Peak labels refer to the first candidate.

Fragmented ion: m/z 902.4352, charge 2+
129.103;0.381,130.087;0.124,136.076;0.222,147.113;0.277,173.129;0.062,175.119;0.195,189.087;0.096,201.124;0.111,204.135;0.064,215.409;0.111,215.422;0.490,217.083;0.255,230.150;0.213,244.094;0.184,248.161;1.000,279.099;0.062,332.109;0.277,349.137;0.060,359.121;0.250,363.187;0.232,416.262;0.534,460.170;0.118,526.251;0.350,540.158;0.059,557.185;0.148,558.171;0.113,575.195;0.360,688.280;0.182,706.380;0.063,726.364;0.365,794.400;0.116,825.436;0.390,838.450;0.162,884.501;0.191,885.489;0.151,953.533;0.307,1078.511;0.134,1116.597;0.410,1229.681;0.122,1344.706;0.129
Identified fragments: 147.11 y1 +K | 248.16 y2 +T | 363.19 y3 +D | 526.25 y4 +Y | 726.36 y6 +SI | 825.44 y7 +V | 953.53 y8 +K | 1116.60 y9 +Y | 1229.68 y10 +I | 1344.71 y11 +D | 794.40 y13(2+) +DQ | 217.08 b2 +TD | 332.11 b3 +D | 460.17 b4 +Q | 575.20 b5 +D | 688.28 b6 +I | 1078.51 b9 +YKV | 129.10 y1-H2O | 130.09 y1-NH3 | 230.15 y2-H2O | 557.19 b5-H2O | 558.17 b5-NH3 | 189.09 a2 | 173.13 int(SI-CO) | 201.12 int(SI) | 244.09 int(DQ) | 279.10 int(YD) | 359.12 int(DDQ) | 136.08 Y immonium
Putative peptide: TDDQDIYKVSIYDTK
P(correct): 99%
Not ruled out: none in contention
Bond coverage: 12 of 14
Residues the ladder does not order: T1-D2, S10-I11

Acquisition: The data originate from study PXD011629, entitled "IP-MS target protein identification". Monoclonal antibodies were used to immunoprecipitate their target proteins from cell culture extracts, maize or zebrafish tissue lysates. The specific bands, identified by comparison with a negative antibody control on SDS-PAGE and Western blot, were excised and analysed by LC-MS/MS to identify the antigen. Sample details: material: SDS-PAGE gel band of immunoprecipitate; treatment: immunoprecipitation with monoclonal antibody; extract: antibody pull-down, in-gel digest. Digested with trypsin. How were the ions fragmented? By HCD.